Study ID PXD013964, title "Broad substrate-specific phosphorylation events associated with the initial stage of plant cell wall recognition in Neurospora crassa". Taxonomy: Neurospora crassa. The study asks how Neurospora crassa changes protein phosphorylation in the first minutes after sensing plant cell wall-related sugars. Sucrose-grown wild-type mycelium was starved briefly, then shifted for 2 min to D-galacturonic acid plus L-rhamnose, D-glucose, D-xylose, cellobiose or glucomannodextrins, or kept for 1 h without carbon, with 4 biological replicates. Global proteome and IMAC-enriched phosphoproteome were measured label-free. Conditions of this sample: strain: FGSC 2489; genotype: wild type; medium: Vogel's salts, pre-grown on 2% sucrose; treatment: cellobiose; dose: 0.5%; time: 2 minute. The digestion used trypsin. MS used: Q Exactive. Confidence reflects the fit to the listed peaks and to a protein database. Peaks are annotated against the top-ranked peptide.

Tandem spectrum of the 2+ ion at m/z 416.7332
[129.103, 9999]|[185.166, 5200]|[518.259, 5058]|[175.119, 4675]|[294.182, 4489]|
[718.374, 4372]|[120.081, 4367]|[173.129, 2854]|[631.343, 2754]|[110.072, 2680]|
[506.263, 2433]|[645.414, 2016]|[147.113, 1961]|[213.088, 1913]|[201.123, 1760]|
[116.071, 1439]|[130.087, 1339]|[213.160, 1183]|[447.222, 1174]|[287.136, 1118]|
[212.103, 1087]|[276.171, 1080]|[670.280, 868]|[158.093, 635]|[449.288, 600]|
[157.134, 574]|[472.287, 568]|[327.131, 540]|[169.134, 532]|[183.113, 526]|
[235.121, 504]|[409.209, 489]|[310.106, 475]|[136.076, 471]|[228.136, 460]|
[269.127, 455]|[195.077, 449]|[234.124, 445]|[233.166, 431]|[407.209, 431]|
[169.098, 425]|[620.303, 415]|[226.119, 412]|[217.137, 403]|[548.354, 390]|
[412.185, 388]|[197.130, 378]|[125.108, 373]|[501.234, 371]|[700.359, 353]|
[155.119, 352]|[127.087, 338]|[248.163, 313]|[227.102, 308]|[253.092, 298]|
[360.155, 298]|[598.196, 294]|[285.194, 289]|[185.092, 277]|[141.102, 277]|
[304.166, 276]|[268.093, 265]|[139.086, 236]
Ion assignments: y1 +K 147.113; y2 +F 294.182; y3 +D 409.209; y4 +P 506.263; y5 +N 620.303; b2 +VL 213.160; y1-H2O 129.103; y1-NH3 130.087; y2-H2O 276.171; a2 185.166; internal NPD 327.131; internal PDF 360.155; Imm-F 120.081
Candidates, best first:
1) VLNPDFK (confidence 0.99)
PTMs: none | Molecular formula: C39H61N9O11 | Calculated monoisotopic mass: 831.4491 Da | Matched intensity: 41% | Precursor neutral mass: 831.452 Da | Order taken from the database: V1-L2